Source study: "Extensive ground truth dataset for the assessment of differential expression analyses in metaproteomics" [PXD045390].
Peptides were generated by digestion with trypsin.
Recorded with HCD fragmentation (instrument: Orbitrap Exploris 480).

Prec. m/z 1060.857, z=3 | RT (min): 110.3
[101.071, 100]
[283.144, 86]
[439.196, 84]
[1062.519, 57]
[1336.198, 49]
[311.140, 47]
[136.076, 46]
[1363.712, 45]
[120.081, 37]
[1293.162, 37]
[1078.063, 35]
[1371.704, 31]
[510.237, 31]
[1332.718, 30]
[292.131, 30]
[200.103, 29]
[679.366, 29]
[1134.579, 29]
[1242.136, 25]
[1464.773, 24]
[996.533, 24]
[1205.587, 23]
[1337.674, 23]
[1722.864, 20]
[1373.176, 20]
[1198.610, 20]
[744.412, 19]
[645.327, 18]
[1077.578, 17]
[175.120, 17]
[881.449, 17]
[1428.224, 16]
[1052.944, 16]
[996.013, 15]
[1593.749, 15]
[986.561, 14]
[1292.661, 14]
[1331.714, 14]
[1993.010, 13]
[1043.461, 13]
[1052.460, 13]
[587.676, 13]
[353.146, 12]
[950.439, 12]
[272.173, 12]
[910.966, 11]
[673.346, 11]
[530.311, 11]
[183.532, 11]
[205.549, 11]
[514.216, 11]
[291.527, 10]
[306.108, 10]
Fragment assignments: y1+ at 175.120, y2+ at 272.173, y5+ at 679.366, y7+ at 881.449, y11+ at 1363.712, y12+ at 1464.773, y15++ at 910.966, y17++ at 996.013, y20++ at 1198.610, y21++ at 1242.136, y22++ at 1292.661, y24++ at 1371.704, b2+ at 311.140, b3+ at 439.196, b4+ at 510.237, y11-H2O++ at 673.346, a2+ at 283.144, QA internal at 200.103, YQ internal at 292.131, imm. Q at 101.071, imm. F at 120.081, imm. Y at 136.076, y22++ isotope at 1293.162
Possible sequences: {"FYQASTSELYGLVQETPQKETTPFYPR": "very strong, 99%"}
Calculated mass: 3179.5451 Da
Bonds covered: 14 of 26
Neutral mass: 3179.549 Da